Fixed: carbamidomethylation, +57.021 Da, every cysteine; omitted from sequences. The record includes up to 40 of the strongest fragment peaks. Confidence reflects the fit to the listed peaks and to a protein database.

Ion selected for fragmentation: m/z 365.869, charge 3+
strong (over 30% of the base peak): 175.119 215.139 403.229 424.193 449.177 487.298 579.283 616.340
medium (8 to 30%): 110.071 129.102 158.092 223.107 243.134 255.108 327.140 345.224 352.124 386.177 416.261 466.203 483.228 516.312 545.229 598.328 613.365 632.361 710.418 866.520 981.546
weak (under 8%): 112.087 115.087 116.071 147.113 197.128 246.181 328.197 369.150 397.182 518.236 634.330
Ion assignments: 175.119 y1, 403.229 y3, 516.312 y4, 613.365 y5, 710.418 y6, 866.520 y7, 981.546 y8, 386.177 b3, 483.228 b4, 158.092 y1-17, 369.150 b3-17, 466.203 b4-17, 112.087 imm(R-17)
Assignment: NDRPPLIDR
Match confidence: 0.99
Runners-up: n/a
Formula: C46H78N16O15 | Matched intensity: 40% | Bond coverage: 7 of 8 | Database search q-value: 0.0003 | Order not shown by the fragments: I7-D8

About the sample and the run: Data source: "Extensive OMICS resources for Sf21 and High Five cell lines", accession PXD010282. Species listed for the study: Spodoptera frugiperda and Trichoplusia ni. Experimental condition: strain: Sf21; material: cells; extract: tryptic peptides, high pH reversed-phase prefractionated; method: MaxQuant Andromeda peak list, HCD FTMS. The digesting enzyme was trypsin. The software merged each recognised isotope cluster into one peak at charge 1.